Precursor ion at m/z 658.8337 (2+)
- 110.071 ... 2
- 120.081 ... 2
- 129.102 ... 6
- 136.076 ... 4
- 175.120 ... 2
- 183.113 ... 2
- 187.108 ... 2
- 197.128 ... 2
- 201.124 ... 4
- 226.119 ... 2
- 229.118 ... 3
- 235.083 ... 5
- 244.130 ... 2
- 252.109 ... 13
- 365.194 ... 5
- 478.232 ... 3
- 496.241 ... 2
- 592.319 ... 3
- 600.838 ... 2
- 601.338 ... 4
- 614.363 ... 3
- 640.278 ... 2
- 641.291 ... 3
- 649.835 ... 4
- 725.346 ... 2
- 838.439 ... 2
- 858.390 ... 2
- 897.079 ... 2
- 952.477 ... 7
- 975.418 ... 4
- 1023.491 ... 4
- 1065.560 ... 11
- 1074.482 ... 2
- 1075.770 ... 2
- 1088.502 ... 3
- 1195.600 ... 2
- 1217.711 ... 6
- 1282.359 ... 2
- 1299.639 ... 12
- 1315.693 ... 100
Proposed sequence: NHINITQSDKF (99%)
PTMs: none; Formula: C57H89N17O19; Calculated monoisotopic mass: 1315.6521 Da; Bond coverage: 6 of 10; From protein: DDB1- and CUL4-associated factor 6 (DCAF6, Q58WW2); Residues: 562-572; Neutral mass: 1315.653 Da
What each peak is:
| m/z | ion |
|---|---|
| 496.241 | y4 |
| 725.346 | y6 +TQ |
| 838.439 | y7 +I |
| 952.477 | y8 +N |
| 1065.560 | y9 +I |
| 252.109 | b2 +NH |
| 365.194 | b3 +I |
| 592.319 | b5 +NI |
| 1023.491 | b9 |
| 478.232 | y4-H2O |
| 235.083 | b2-NH3 |
| 649.835 | p-H2O^2+ |
| 110.071 | Imm-H |
| 120.081 | Imm-F |

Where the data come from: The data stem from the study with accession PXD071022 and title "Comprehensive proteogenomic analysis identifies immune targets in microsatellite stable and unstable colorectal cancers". The sample material stems from Homo sapiens. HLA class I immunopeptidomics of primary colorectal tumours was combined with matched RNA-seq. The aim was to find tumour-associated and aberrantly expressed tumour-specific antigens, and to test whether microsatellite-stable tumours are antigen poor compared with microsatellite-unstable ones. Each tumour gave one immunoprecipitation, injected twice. Recorded for this sample: material: primary tumor tissue (colon); clinical group: colorectal adenocarcinoma; extract: HLA class I peptides (W6/32 immunoprecipitation). These peptides were analyzed without prior protease digestion. Spectrometer: Orbitrap Ascend.